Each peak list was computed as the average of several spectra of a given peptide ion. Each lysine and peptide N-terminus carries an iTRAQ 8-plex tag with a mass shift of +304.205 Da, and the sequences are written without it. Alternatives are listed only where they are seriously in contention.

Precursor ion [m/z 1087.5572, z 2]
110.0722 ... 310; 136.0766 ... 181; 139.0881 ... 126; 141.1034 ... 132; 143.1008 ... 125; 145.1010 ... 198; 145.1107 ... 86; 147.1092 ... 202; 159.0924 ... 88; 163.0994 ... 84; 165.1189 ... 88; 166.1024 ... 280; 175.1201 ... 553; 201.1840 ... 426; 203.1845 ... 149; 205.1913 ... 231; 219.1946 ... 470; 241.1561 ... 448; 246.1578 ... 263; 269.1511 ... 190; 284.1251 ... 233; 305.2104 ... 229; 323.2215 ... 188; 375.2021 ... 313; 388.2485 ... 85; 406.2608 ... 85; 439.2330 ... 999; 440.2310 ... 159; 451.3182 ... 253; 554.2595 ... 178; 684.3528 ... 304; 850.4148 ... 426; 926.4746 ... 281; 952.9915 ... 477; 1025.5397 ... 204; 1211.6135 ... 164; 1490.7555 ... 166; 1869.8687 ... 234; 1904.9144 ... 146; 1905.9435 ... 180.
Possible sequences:
1. TYDLEVWIPAQN[Deamidated]TYR: 99%
Modified residues: deamidation on N12
Elemental formula: C93[13C]7H148N23[15N]O30
Calculated monoisotopic mass: 2173.0998 Da
Protein match: Serine--tRNA ligase (serS, P0A8L1)
Taxon: Escherichia coli
Ion assignments:
y1 175.1201
y3 439.2330
y4 554.2595
y7 850.4148
y12 1490.7555
b1 406.2608
b3 684.3528
b5 926.4746
b6 1025.5397
b7 1211.6135
Y immonium 136.0766
W immonium 159.0924
whole tag 305.2104
y3 isotope 440.2310

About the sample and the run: organism=Escherichia coli. MS/MS fragmentation: HCD.